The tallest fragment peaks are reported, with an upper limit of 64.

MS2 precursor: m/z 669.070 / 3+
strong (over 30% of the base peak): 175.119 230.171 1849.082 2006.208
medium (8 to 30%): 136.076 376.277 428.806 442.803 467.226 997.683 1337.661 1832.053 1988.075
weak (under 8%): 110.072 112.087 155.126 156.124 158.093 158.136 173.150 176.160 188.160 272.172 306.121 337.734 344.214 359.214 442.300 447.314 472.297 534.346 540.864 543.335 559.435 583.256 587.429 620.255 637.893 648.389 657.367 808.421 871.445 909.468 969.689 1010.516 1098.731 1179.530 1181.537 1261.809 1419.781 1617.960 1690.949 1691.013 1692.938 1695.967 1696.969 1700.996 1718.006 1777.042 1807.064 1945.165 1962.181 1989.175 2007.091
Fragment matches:
y1 +R 175.119
y6 657.367
b1 +(tmt)-K(tmt) 587.429
b4 +MWK(tmt) 1261.809
b9 1718.006
y1-NH3 158.093
a1 559.435
imm R-NH3 112.087
cleaved tag 230.171
Best match: (tmt)-K(tmt)MWK(tmt)SPNGTIR
Confidence in the match: 90%
Lower-ranked matches: none in contention
PTMs: a TMT 6/10/11-plex tag on the N-terminus, a TMT 6/10/11-plex tag on K1 and a TMT 6/10/11-plex tag on K4
Chemical formula: C82[13C]12H156N21[15N]3O21S
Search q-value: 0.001
Measured neutral mass: 2004.188 Da
Stretches of unproven order: M2-K4, P6-T9

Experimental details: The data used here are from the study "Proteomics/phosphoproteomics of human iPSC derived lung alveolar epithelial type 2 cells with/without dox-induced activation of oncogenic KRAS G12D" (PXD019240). The origin of the sample is Homo sapiens. Proteins were proteolysed with trypsin. The spectra were recorded on Q Exactive HF-X. Fragment peaks have been charge-reduced to 1+ wherever their charge could be determined.